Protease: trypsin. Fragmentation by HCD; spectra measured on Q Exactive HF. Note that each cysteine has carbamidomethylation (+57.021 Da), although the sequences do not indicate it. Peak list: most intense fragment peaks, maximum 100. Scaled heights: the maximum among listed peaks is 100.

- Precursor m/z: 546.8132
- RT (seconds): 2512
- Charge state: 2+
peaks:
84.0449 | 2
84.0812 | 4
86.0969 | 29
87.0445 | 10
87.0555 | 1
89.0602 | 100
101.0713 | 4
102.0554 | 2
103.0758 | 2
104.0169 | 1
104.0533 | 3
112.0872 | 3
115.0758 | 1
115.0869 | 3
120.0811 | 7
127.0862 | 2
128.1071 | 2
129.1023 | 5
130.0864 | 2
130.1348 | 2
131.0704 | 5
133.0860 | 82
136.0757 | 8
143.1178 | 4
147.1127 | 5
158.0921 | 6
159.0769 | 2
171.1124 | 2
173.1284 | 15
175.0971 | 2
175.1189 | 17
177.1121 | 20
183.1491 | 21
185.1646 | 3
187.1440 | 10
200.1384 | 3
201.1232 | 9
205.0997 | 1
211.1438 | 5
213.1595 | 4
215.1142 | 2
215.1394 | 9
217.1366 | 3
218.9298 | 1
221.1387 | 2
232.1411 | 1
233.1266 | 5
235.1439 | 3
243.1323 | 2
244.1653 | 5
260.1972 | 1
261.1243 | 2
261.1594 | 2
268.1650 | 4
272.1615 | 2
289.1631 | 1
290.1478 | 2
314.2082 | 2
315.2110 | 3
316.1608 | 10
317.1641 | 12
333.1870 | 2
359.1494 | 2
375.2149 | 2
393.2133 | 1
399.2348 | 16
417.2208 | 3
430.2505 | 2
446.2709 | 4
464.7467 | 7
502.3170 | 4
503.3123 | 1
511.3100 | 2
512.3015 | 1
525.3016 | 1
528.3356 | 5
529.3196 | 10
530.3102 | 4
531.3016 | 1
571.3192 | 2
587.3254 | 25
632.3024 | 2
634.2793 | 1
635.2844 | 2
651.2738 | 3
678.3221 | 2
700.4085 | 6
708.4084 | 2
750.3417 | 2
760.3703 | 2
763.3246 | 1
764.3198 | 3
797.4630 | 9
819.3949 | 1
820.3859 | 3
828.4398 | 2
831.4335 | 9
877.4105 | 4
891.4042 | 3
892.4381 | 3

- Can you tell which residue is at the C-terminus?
  Arginine (R).

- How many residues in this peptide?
  10 residues long.

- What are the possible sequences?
  [Gln->pyro-Glu]-QAIPIGLQNR
Assignment confidence: very strong

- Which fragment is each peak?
  84.0449 [a1], 86.0969 [L/I immonium], 87.0555 [N immonium], 101.0713 [Q immonium], 112.0872 [R-NH3 immonium], 158.0921 [y1-NH3], 175.1189 [y1], 268.1650 [a3], 289.1631 [y2], 393.2133 [b4], 399.2348 [y7++], 417.2208 [y3], 530.3102 [y4], 587.3254 [y5], 700.4085 [y6], 797.4630 [y7]

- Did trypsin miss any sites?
  No site was missed.

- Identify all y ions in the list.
  y1, y2, y3, y4, y5, y6 and y7.

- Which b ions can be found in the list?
  b4.